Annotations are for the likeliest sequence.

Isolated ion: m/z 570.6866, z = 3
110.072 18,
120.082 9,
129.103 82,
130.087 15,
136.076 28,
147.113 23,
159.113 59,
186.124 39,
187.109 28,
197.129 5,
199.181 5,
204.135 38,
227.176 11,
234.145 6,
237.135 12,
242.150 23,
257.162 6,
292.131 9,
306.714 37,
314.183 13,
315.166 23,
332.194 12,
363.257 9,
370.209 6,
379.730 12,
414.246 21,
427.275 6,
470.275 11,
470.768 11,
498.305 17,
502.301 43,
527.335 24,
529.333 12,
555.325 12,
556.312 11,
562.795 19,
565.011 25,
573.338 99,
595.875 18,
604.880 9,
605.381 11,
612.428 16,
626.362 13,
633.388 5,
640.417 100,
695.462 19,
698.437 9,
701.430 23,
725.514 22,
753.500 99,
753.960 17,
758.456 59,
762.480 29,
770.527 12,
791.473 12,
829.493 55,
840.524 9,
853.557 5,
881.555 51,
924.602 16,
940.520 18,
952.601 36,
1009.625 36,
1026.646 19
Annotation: y1 147.113, y2 204.135, y3 332.194, y5 502.301, y6 573.338, y7 701.430, y8 758.456, y8++ 379.730, y9 829.493, y15++ 762.480, b2 187.109, b4 414.246, b5 527.335, b6 640.417, b7 753.500, b8 881.555, b9 952.601, b10 1009.625, b12++ 604.880, b13++ 633.388, b15++ 753.960, y1-H2O 129.103, y1-NH3 130.087, y2-H2O 186.124, y3-H2O 314.183, y3-NH3 315.166, y6-NH3 556.312, y10-NH3 940.520, y10-NH3++ 470.768, b12-H2O++ 595.875, a2 159.113, a9 924.602, parent-NH3+++ 565.011, internal LL-CO 199.181, internal LL 227.176, internal LQ 242.150, internal AGK 257.162, internal LQAG 370.209, b12++ isotope 605.381
Peptide call: SVARLLLQAGKAGLQGK
P(correct): 0.99
Share of listed intensity explained: 78% | Backbone bonds with an ion: 14 of 16 | Protein's organism: Homo sapiens | Neutral mass: 1709.038 Da | Order not fixed by the main ion series: S1-V2, A3-R4

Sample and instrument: Taxon: Homo sapiens. Digestion protease: trypsin. Precursor fragmentation: HCD.